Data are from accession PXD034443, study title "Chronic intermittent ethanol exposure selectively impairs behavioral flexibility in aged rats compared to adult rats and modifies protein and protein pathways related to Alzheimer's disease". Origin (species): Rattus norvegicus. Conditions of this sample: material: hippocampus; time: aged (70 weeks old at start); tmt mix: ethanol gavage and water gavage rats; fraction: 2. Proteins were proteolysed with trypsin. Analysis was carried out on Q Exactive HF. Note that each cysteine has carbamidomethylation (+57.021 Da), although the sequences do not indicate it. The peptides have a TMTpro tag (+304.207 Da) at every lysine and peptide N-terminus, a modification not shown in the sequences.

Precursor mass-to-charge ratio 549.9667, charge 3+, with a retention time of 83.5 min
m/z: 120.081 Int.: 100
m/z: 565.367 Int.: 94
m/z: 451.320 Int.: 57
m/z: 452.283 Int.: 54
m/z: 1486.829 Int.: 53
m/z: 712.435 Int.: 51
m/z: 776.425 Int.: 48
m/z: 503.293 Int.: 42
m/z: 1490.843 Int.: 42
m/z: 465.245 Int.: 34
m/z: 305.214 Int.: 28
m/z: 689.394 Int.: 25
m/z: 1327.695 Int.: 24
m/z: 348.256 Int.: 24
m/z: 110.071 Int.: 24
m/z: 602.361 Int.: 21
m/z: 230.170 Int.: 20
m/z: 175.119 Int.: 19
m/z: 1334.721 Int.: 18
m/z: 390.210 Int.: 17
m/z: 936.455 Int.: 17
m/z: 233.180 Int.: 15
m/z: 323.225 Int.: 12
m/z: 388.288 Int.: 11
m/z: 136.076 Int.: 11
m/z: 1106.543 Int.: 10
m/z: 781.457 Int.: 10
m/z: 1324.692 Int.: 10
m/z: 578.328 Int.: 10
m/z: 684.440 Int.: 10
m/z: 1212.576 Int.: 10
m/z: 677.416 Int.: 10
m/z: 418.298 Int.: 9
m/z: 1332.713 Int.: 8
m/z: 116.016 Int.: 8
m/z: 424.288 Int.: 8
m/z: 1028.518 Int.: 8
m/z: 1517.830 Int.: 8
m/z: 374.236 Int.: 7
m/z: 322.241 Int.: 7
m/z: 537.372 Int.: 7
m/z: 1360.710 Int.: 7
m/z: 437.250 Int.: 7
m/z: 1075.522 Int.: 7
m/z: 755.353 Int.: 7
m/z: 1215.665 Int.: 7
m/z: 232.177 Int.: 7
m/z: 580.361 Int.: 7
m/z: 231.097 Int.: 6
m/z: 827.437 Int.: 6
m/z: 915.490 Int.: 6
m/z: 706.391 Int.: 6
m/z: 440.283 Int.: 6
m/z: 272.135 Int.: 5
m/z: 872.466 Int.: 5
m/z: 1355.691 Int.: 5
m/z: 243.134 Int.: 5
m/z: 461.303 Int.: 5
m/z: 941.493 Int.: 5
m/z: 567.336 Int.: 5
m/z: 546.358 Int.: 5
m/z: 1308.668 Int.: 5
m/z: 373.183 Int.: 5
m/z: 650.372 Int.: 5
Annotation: 120.081 is imm(F), 175.119 is y1, 272.135 is y2-NH3, 305.214 is intact tag, 373.183 is y3-NH3, 390.210 is y3, 424.288 is a1, 452.283 is b1, 503.293 is y4, 537.372 is a2, 565.367 is b2, 602.361 is y5, 684.440 is a3, 689.394 is y6, 712.435 is b3, 776.425 is y7, 872.466 is b4, 936.455 is y8, 941.493 is b5-H2O, 1028.518 is b6-H2O
Peptide: FLFCSSVLTNR 99%
Modifications: only the fixed ones | Formula: C68[13C]7H119N17[15N]2O20S | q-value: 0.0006 | Stretches of unproven order: T9-N10